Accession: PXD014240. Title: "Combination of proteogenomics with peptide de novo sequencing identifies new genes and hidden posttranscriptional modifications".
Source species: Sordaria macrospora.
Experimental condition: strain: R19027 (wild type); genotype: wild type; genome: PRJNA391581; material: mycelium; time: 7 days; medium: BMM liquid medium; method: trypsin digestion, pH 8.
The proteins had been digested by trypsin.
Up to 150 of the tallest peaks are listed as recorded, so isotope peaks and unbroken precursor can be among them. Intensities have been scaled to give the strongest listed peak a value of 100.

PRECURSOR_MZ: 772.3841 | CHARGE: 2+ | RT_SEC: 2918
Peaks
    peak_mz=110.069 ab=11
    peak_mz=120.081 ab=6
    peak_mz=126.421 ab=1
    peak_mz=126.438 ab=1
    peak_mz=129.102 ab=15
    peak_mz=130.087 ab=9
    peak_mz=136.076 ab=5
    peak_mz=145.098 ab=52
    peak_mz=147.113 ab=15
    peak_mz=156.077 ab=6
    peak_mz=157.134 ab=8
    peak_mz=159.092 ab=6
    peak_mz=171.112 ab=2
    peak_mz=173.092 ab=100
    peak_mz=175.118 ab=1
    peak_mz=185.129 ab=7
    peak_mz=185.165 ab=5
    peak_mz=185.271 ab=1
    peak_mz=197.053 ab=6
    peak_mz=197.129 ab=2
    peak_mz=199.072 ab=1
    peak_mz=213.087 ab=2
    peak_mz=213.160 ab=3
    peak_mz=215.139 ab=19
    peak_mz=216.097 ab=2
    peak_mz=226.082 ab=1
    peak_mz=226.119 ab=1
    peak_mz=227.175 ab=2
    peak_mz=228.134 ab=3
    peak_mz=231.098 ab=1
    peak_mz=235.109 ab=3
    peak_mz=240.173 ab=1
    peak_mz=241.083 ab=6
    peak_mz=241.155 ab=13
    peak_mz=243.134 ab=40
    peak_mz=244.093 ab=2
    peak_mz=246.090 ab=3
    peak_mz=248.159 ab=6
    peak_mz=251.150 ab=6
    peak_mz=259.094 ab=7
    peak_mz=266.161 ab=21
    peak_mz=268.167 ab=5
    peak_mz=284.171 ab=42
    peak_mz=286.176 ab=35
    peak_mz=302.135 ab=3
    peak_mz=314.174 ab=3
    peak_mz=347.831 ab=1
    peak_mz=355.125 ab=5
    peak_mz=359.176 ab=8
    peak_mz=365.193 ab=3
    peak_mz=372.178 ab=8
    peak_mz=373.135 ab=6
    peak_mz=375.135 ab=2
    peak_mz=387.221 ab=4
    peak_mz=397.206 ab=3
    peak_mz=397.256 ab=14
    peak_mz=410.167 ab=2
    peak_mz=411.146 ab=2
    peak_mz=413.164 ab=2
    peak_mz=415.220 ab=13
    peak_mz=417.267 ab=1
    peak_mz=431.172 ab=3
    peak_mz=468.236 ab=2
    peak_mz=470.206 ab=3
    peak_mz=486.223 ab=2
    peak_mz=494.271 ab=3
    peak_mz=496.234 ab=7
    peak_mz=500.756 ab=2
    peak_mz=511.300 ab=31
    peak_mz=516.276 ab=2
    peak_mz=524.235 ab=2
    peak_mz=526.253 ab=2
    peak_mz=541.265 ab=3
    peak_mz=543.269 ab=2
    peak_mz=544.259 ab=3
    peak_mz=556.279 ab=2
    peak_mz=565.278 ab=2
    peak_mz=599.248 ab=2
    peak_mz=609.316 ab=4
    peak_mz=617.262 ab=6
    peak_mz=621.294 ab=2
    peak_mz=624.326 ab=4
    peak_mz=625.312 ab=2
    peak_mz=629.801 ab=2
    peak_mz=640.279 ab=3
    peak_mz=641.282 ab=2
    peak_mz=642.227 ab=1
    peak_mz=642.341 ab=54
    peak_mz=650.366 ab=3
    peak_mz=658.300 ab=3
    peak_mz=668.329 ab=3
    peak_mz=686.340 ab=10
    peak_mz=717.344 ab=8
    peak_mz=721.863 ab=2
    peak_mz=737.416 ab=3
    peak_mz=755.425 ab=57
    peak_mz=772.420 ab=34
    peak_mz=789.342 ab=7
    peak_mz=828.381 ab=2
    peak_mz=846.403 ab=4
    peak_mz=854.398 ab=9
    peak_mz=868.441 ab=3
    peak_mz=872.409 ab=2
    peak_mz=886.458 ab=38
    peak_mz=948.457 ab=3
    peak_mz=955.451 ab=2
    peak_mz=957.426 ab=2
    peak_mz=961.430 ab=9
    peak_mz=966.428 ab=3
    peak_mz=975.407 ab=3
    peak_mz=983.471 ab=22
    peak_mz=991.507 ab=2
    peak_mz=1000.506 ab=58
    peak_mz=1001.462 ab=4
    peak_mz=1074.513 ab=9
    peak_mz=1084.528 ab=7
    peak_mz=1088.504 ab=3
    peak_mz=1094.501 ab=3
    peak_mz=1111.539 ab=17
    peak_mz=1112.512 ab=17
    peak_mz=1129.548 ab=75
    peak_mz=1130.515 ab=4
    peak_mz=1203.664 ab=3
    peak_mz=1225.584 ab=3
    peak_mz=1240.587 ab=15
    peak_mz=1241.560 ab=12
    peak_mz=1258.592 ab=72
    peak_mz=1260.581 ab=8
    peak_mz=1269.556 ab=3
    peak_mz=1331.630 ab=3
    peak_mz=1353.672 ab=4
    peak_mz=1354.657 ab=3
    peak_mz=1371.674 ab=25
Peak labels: 173.092 b2, 1129.548 y9, 1258.592 y10, 1000.506 y8, 755.425 y6, 642.341 y5, 145.098 a2, 284.171 y2, 243.134 int(LE), 886.458 y7, 286.176 b3, 511.300 y4, 1371.674 y11, 983.471 y8-17, 266.161 y2-18, 215.139 int(LE-28), 1112.512 y9-17, 1111.539 y9-18, 147.113 y1, 1240.587 y10-18, 129.102 y1-18, 397.256 y3, 415.220 b4, 1241.560 y10-17, 110.069 imm H, 686.340 y11^2, 130.087 y1-17, 157.134 int(AL-28), 1260.581 b11, 359.176 int(NML), 372.178 int(LEE), 496.234 int(MNLH), 789.342 b7, 259.094 int(EE), 185.129 int(AL), 251.150 int(LH), 241.083 int(EE-18), 373.135 int(EEN), 355.125 int(EEN-18), 268.167 b3-18, 387.221 a4, 1353.672 y11-18, 365.193 int(NLH), 397.206 b4-18, 246.090 int(NM), 658.300 b6, 494.271 y4-17, 1354.657 y11-17, 544.259 b5, 228.134 int(NL), 526.253 b5-18, 629.801 y10^2, 721.863 y12^2, 486.223 int(LEEN), 625.312 y5-17, 375.135 int(ENM), 556.279 y9-18^2, 216.097 int(EN-28), 621.294 y10-17^2, 244.093 int(EN), 565.278 y9^2, 500.756 y8^2, 231.098 int(EE-28), 226.082 int(EN-18)
Top hit: TALEENMLMNLHK
Est. probability: 0.99
Modifications: none
Calculated monoisotopic mass: 1542.7534 Da
Precursor error: +0.1 ppm
Share of listed intensity explained: 80%
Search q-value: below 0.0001
Protein match: MPN domain-containing protein (SMACR_01502, A0A8S8ZL55)
Organism: Sordaria macrospora
Apparently also in the isolation window: IVAWLDENQQATR, charge 2, m/z 772.40; its peaks: 175.118 y1, 213.160 b2, 846.403 y7, 961.430 y8, 1074.513 y9, 1331.630 y11